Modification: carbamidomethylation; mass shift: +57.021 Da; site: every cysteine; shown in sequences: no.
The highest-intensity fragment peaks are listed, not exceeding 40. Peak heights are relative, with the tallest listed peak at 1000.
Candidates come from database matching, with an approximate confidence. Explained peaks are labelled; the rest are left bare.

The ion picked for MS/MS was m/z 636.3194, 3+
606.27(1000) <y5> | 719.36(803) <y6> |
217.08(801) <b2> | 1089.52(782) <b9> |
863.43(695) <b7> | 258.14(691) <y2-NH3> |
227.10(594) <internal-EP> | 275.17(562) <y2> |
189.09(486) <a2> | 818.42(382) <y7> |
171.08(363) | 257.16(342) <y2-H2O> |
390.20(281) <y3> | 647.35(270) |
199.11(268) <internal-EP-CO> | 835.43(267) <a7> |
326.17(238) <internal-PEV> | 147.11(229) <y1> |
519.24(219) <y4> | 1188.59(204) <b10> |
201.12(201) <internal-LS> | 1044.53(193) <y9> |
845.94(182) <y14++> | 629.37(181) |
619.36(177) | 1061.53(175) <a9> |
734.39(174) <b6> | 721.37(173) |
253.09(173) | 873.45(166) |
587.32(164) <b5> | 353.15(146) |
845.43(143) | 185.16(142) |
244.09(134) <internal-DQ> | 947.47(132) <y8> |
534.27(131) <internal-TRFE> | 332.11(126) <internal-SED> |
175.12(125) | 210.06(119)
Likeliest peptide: TDLTRFEPEVLSEDQK
Posterior probability: 0.99
Mods: none; Formula: C82H131N21O31; Share of listed intensity explained: 83%; Backbone bonds with an ion: 12 of 15; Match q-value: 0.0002; Organism: Caenorhabditis elegans; Stretches of unproven order: T1-D2, L3-R5

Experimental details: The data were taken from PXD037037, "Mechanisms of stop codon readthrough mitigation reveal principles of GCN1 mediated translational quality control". The study covers Caenorhabditis elegans and Homo sapiens. The peptides come from proteins digested with trypsin. The peptide ions were fragmented by HCD; the mass spectrometer was Q Exactive HF.